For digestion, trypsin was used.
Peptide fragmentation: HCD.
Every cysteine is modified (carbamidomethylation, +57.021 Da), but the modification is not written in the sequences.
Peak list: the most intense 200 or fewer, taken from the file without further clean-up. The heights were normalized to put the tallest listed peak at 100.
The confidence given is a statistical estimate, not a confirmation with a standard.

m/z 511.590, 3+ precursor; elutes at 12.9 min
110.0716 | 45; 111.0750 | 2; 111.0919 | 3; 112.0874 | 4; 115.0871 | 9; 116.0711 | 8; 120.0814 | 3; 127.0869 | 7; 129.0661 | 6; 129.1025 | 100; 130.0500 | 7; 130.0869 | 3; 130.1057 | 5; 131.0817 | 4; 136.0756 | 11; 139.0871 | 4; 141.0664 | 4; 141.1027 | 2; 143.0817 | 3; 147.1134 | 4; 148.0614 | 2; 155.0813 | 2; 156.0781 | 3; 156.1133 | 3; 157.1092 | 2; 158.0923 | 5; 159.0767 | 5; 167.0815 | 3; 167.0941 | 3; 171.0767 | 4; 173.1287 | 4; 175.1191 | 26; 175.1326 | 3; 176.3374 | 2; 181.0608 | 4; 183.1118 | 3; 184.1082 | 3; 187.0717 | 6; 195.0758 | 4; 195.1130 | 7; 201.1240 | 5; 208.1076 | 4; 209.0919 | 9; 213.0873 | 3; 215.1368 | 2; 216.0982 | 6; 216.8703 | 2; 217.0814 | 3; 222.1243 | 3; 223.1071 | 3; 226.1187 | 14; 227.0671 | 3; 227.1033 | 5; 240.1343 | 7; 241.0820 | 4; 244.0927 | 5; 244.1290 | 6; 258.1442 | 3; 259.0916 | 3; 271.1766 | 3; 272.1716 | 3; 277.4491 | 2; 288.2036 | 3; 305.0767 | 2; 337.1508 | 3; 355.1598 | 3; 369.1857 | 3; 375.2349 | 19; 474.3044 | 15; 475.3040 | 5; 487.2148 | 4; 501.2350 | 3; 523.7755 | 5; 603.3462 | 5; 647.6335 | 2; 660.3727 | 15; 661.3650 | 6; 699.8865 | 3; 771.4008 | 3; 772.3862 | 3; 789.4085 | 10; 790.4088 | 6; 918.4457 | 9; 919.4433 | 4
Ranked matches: {"DKNEKEEGEVSIR": "strong"}
Modified residues: none | Formula: C62H105N19O26 | Calculated mass: 1531.7478 Da | Backbone bonds with an ion: 10 of 12 | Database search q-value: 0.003 | Order not shown by the fragments: D1-K2, N3-E4
Annotated peaks: 175.1191 [y1], 288.2036 [y2], 375.2349 [y3], 474.3044 [y4], 603.3462 [y5], 660.3727 [y6], 789.4085 [y7], 918.4457 [y8], 523.7755 [y9²⁺], 244.1290 [b2], 487.2148 [b4], 157.1092 [y1-H2O], 158.0923 [y1-NH3], 271.1766 [y2-NH3], 771.4008 [y7-H2O], 772.3862 [y7-NH3], 226.1187 [b2-H2O], 227.1033 [b2-NH3], 171.0767 [b3-NH3²⁺], 112.0874 [Imm-R-NH3], 475.3040 [y4+i], 790.4088 [y7+i], 919.4433 [y8+i]